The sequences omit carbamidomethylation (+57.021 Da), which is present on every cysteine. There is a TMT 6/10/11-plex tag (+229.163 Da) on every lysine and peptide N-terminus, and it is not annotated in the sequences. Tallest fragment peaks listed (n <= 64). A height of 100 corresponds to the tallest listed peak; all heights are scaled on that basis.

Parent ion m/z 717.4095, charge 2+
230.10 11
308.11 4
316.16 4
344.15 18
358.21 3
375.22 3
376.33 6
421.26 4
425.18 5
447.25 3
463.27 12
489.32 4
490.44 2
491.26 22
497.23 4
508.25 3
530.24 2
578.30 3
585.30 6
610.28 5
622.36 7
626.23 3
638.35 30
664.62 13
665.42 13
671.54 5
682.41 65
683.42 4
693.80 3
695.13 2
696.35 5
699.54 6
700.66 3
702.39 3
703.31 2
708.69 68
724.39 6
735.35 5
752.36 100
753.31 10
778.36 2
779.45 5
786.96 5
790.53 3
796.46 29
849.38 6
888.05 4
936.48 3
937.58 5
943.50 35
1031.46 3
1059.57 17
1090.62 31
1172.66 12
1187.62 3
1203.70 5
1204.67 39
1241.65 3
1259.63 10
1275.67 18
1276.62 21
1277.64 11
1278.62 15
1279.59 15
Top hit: NFFNPPIISR - 99%
Mods: only the fixed ones; Precursor mass error: +1.0 ppm; Explained intensity: 67%; Bond coverage: 8 of 9; Protein's organism: Homo sapiens; Observed mass: 1432.804 Da
Matched peaks:
- 316.16: a1
- 344.15: b1
- 358.21: y3-NH3
- 375.22: y3
- 463.27: a2
- 491.26: b2
- 585.30: y5
- 610.28: a3
- 638.35: b3
- 665.42: y6-NH3
- 682.41: y6
- 683.42: y6 iso1
- 708.69: precursor-H2O^2+
- 724.39: a4
- 735.35: b4-NH3
- 752.36: b4
- 753.31: b4 iso1
- 778.36: y7-H2O
- 779.45: y7-NH3
- 796.46: y7
- 849.38: b5
- 943.50: y8
- 1059.57: b7
- 1090.62: y9
- 1172.66: b8
- 1241.65: b9-H2O
- 1259.63: b9

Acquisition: Origin (species): Homo sapiens. Recorded for this sample: run type: fraction series; strain: Jurkat; material: cells; health: T-cell acute lymphoblastic leukemia cell line; time: 4 hours; tmt channels: vehicle (DMSO) x3, ALV1 1 µM, ALV2 1 µM; fraction: 4. Protease used: trypsin. The instrument was Orbitrap Fusion Lumos, and the fragmentation method was CID. MS2 resolution: low (0.5 m/z tolerance).